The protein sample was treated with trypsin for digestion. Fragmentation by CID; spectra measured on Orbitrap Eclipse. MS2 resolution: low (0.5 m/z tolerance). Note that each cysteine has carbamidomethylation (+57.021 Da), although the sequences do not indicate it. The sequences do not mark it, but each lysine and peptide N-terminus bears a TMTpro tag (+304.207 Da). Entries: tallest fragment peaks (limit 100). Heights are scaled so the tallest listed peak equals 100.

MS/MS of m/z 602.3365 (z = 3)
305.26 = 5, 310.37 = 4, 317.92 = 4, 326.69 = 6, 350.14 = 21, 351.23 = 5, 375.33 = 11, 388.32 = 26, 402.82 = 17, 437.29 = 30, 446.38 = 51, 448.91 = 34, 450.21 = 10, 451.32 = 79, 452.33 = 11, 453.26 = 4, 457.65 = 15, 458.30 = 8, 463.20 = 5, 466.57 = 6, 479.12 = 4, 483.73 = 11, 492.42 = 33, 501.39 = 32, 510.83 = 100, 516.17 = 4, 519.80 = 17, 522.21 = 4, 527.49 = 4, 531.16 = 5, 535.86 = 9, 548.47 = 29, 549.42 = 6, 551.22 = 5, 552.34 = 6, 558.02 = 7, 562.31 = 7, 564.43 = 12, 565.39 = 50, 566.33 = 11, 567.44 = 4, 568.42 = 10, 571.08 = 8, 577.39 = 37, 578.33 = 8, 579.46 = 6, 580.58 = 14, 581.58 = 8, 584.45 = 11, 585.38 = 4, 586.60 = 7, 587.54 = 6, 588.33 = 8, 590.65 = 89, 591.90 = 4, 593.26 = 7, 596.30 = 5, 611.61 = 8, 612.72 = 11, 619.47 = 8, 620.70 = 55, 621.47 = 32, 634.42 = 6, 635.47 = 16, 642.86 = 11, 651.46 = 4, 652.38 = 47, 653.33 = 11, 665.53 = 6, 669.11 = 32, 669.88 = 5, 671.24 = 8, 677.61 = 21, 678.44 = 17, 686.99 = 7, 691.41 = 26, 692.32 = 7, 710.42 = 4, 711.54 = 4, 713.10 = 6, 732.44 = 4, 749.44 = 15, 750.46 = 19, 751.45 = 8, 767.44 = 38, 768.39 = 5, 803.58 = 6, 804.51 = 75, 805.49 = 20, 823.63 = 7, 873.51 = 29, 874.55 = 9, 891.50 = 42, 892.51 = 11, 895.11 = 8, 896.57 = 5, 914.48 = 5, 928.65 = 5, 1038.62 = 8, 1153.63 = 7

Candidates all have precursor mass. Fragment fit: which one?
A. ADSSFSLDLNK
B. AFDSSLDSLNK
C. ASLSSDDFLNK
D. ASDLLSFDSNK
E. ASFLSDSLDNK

ASDLLSFDSNK (D).

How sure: confident, 99%
Peak assignments:
510.83	b7-H2O++
451.32	y1
804.51	b5
620.70	b9++
446.38	b6++
565.39	y2
652.38	y3
891.50	b6
767.44	y4
577.39	b8++
669.11	b10-H2O++
501.39	y6++
437.29	b6-H2O++
873.51	b6-H2O
691.41	b4
805.49	b5 13C
750.46	y4-NH3
519.80	b7++
402.82	b5++
749.44	y4-H2O
457.65	y5++
653.33	y3 13C
892.51	b6 13C
566.33	y2 13C
452.33	y1 13C
568.42	b8-H2O++
874.55	b6-H2O 13C
1038.62	b7
751.45	y4-NH3 13C
1153.63	b8
692.32	b4 13C
558.02	y7++
634.42	y3-H2O
768.39	y4 13C
463.20	b2
914.48	y5